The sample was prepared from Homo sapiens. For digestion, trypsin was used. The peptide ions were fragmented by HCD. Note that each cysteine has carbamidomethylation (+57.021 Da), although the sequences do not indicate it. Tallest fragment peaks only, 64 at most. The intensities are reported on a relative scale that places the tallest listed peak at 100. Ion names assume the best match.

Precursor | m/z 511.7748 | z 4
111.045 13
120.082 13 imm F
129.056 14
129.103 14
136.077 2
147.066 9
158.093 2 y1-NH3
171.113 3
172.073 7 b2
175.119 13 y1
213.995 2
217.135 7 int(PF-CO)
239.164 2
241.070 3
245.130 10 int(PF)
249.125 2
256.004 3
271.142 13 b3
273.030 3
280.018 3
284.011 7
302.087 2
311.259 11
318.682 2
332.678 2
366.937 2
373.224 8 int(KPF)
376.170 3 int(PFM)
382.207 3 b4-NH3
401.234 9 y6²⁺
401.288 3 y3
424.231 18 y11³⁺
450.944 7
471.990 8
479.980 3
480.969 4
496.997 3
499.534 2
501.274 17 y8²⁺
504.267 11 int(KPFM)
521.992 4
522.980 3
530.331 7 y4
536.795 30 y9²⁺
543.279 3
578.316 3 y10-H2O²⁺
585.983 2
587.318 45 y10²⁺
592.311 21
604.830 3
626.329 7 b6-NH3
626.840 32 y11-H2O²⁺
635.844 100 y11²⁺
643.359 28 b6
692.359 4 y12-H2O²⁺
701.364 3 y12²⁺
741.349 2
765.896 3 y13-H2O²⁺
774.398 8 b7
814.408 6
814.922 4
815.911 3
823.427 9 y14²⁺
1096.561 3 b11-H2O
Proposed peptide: NGVKPFMPTAAERDEILR
Certainty: firm
Runners-up: -
Chemical formula: C89H146N26O27S
Monoisotopic mass: 2043.0571 Da
Error: +6.3 ppm
Explained intensity: 70%
Bonds covered: 12 of 17
From protein: Coiled-coil-helix-coiled-coil-helix domain-containing protein 7 (CHCHD7, Q9BUK0)
Organism: Homo sapiens
Order taken from the database: N1-G2, P5-F6, A11-E12, R13-D14